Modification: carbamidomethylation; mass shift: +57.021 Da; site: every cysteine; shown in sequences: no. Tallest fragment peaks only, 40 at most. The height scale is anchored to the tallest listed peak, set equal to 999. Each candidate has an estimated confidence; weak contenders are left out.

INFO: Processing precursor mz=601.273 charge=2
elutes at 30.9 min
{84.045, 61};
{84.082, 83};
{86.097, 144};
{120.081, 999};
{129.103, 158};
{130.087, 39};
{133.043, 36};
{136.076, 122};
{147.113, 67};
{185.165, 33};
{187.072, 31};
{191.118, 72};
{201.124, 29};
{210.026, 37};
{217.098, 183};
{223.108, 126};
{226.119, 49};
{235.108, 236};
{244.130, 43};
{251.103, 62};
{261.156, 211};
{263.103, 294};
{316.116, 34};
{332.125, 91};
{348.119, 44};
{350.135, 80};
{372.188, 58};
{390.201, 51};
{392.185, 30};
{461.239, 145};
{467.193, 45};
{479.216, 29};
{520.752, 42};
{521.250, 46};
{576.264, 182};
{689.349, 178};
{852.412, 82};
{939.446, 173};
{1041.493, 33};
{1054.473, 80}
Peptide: FDSYLDAENK
ID confidence: 0.99
Competing matches: none found
Share of listed intensity explained: 86%
Bond coverage: 9 of 9
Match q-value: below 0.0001
Residues the ladder does not order: none
Identified fragments:
147.11	y(1)
261.16	y(2)
390.20	y(3)
461.24	y(4)
576.26	y(5)
689.35	y(6)
852.41	y(7)
939.45	y(8)
1054.47	y(9)
263.10	b(2)
350.14	b(3)
129.10	y(1)-H2O
130.09	y(1)-NH3
244.13	y(2)-NH3
372.19	y(3)-H2O
332.13	b(3)-H2O
235.11	a(2)
187.07	internal DA
223.11	internal SY-CO
251.10	internal SY
316.12	internal DAE
392.19	internal YLD
479.22	internal DSYL
84.05	imm E-H2O
84.08	imm K-NH3
86.10	imm L/I
120.08	imm F
136.08	imm Y

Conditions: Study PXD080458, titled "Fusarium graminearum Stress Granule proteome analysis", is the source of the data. Sampled organism(s): Fusarium graminearum. The study characterises heat shock-induced stress granule-like structures in the wheat pathogen Fusarium graminearum, using purification followed by RNA-seq and proteomics. Proteins in the stress granule-enriched fraction were compared with whole-cell lysate under heat shock to find putative stress granule components, such as the mRNA export factor FgYra1. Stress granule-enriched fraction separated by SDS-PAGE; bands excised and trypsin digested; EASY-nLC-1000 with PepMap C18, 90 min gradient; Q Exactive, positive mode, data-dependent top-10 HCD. Sample details: extract: stress granule-enriched fraction. The proteins had been digested by trypsin. What were the spectra measured on? Q Exactive.